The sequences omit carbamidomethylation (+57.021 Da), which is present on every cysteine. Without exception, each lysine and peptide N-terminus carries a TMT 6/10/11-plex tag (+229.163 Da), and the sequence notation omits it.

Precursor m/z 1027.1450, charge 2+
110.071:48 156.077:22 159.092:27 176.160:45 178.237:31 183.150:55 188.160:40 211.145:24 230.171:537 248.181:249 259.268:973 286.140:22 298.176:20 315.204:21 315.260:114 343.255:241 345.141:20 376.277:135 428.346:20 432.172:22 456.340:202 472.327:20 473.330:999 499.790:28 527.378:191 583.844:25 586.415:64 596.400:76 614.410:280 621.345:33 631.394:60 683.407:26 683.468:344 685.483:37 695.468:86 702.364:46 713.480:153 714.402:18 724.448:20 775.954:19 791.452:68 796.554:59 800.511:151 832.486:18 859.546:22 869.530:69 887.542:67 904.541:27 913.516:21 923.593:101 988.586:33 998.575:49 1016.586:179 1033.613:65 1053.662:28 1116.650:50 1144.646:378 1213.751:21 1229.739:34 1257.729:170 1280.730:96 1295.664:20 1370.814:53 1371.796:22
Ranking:
  ILASVSSEQLLPLPK - probable
Molecular formula: C89[13C]8H167N19[15N]2O26
Calculated monoisotopic mass: 2052.2600 Da
Mass error: +7.5 ppm
Explained intensity: 68%
Cleavages seen: 14 of 14
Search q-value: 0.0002
Precursor neutral mass: 2052.275 Da
Residues whose order the peaks leave open: none
Assigned peaks:
  183.150 internal LP-CO
  211.145 internal LP
  230.171 cleaved tag
  315.260 a_1
  343.255 b_1
  345.141 internal SEQ
  376.277 y_1
  428.346 a_2
  432.172 internal SSEQ
  456.340 b_2
  473.330 y_2
  527.378 b_3
  586.415 y_3
  596.400 b_4-H2O
  614.410 b_4
  683.468 y_4
  685.483 a_5
  695.468 b_5-H2O
  713.480 b_5
  796.554 y_5
  800.511 b_6
  859.546 a_7
  869.530 b_7-H2O
  887.542 b_7
  988.586 a_8
  998.575 b_8-H2O
  1016.586 b_8
  1116.650 a_9
  1144.646 b_9
  1229.739 a_10
  1257.729 b_10
  1370.814 b_11

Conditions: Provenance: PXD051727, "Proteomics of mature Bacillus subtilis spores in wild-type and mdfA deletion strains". Material from Bacillus subtilis PY79 was analysed. Protease for the digest: trypsin. The peptides were measured on Orbitrap Fusion.